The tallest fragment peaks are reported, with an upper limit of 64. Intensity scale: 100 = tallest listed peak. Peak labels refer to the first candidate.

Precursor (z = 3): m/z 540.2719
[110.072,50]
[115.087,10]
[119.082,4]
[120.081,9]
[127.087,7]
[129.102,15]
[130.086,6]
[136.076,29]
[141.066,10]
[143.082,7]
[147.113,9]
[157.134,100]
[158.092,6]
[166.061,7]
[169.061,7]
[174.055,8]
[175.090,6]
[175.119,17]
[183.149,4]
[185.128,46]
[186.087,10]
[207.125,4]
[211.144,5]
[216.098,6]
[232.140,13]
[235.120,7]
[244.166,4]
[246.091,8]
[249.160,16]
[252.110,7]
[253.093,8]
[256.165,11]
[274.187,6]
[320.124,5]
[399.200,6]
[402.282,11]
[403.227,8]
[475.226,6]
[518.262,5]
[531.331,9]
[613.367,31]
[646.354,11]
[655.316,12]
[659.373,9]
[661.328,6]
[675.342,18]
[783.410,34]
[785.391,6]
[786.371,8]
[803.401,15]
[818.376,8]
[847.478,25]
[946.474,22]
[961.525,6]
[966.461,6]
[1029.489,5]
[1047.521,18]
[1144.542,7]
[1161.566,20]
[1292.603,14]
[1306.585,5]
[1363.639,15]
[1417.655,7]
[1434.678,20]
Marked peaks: 147.113 y1 +K, 402.282 y3 +VR, 646.354 y5 +DE, 783.410 y6 +H, 946.474 y7 +Y, 1047.521 y8 +T, 1161.566 y9 +N, 1292.603 y10 +M, 1363.639 y11 +A, 1434.678 y12 +A, 185.128 b2 +AL, 256.165 b3 +A, 129.102 y1-H2O, 130.086 y1-NH3, 1144.542 y9-NH3, 1417.655 y12-NH3, 157.134 a2, 115.087 AA-CO internal, 143.082 AA internal, 216.098 NT internal, 246.091 MN internal, 253.093 HD internal, 110.072 imm. H, 136.076 imm. Y
ID: ALAAMNTYHDEVRK
Chance of being right: 99%
Competing matches: none found
Modified residues: none | Elemental formula: C69H111N21O22S | Bond coverage: 10 of 13 | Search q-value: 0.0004 | Neutral mass: 1617.794 Da | Residues whose order the peaks leave open: A1-L2, D10-E11, V12-R13

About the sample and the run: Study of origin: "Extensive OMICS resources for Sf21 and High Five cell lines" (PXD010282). The study's record names Spodoptera frugiperda and Trichoplusia ni. The sample: strain: Sf21; material: cells; extract: tryptic peptides, high pH reversed-phase prefractionated; method: MaxQuant Andromeda peak list, HCD FTMS. The digest was prepared with trypsin. The software merged each recognised isotope cluster into one peak at charge 1.